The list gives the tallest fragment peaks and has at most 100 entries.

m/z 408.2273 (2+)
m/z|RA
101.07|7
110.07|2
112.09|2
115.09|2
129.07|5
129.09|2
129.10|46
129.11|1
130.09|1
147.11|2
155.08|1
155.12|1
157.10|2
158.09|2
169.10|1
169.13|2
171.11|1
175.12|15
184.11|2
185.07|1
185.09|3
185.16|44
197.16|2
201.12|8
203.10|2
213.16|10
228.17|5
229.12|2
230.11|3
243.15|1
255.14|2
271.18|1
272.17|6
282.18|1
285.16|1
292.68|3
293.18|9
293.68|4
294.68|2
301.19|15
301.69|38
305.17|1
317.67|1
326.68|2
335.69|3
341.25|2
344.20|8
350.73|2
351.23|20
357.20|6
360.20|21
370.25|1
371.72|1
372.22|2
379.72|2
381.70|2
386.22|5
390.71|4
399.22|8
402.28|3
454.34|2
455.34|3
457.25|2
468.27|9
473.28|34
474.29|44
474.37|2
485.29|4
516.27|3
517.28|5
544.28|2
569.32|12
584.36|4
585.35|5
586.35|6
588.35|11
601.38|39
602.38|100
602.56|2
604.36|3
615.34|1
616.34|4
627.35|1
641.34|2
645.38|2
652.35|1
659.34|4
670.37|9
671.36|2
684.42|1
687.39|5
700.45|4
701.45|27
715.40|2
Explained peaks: y1 (175.12); y2 (272.17); y5 (586.35); y5(2+) (293.68); y6 (687.39); y6(2+) (344.20); b2 (230.11); b5 (544.28); b6 (641.34); y1-NH3 (158.09); y2-NH3 (255.14); y5-NH3 (569.32); y5-NH3(2+) (285.16); y6-NH3 (670.37); y6-NH3(2+) (335.69); a1 (101.07); parent-H2O(2+) (399.22); Imm-R-NH3 (112.09); Imm-R (129.11)
Shortlist:
#1 QTGRTPR, probability 0.90
Modified residues: none
Chemical formula: C32H58N14O11
Monoisotopic mass: 814.4409 Da
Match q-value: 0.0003
Precursor neutral mass: 814.440 Da
Apparently also in the isolation window: IVKLGQR, charge 2, m/z 407.27; its peaks: b2 (213.16); b3 (341.25); y3 (360.20); b4 (454.34); y4 (473.28); y5 (601.38); y6 (700.45)

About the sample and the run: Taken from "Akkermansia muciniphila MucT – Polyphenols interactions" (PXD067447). Organism(s): Akkermansia muciniphila ATCC BAA-835. Conditions of this sample: strain: MucT (ATCC BAA-835); material: cells; medium: basal medium; treatment: vehicle control; time: 12 h. For digestion, trypsin was used. Spectra were recorded on Orbitrap Exploris 480 using HCD fragmentation.